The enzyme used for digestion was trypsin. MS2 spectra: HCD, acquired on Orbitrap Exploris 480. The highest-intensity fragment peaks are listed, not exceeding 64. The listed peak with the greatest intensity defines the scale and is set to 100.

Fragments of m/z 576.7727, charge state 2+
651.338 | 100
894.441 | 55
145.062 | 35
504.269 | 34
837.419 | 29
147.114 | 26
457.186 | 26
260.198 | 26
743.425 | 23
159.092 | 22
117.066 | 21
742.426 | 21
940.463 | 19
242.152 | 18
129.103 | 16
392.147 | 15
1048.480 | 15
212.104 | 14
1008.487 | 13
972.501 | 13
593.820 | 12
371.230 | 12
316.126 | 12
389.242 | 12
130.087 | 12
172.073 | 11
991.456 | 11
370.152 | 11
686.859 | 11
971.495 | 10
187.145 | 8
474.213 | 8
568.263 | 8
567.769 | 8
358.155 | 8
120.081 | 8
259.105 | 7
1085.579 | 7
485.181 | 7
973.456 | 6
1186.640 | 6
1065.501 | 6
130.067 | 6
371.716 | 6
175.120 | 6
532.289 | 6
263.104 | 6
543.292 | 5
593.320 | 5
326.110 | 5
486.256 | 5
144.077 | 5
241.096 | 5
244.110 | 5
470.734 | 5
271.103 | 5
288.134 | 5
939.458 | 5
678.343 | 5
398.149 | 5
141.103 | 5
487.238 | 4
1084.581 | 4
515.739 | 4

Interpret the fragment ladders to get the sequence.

A precursor at m/z 576.7727 with charge 2+ means a neutral mass of 1151.531 Da.

y ions in order from the C-terminus, measured from water plus a proton (19.018):
y1 147.114: +128.096 = K
y2 260.198: +113.084 = L/I
y3 389.242: +129.044 = E
y4 504.269: +115.027 = D
y5 651.338: +147.069 = F
y6 837.419: +186.081 = W
y7 894.441: +57.022 = G
y8 1008.487: +114.046 = N
y9 1065.501: +57.014 = G
End of the y ladder to MH+: 87.04 = S

Take a proton (1.007) as the start and read the b series from the N-terminus:
b2 145.062: +144.055 = a gap (could be G + S, in either order)
b3 259.105: +114.043 = N
b4 316.126: +57.021 = G

SGNGWFDELK is the matched peptide, and its calculated mass is 1151.525 Da. Telling L from I takes more than these masses.

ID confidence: 99%
Peaks accounted for:
| m/z | ion |
|---|---|
| 147.114 | y1 +K |
| 260.198 | y2 +L |
| 389.242 | y3 +E |
| 504.269 | y4 +D |
| 651.338 | y5 +F |
| 837.419 | y6 +W |
| 894.441 | y7 +G |
| 1008.487 | y8 +N |
| 1065.501 | y9 +G |
| 145.062 | b2 +SG |
| 259.105 | b3 +N |
| 316.126 | b4 +G |
| 129.103 | y1-H2O |
| 130.087 | y1-NH3 |
| 371.230 | y3-H2O |
| 486.256 | y4-H2O |
| 487.238 | y4-NH3 |
| 991.456 | y8-NH3 |
| 1048.480 | y9-NH3 |
| 241.096 | b3-H2O |
| 485.181 | b5-NH3 |
| 117.066 | a2 |
| 288.134 | a4 |
| 567.769 | precursor-H2O++ |
| 568.263 | precursor-NH3++ |
| 144.077 | GN-CO internal |
| 172.073 | GN internal |
| 244.110 | GW internal |
| 263.104 | FD internal |
| 358.155 | NGW internal |
| 392.147 | FDE internal |
| 120.081 | imm(F) |
| 159.092 | imm(W) |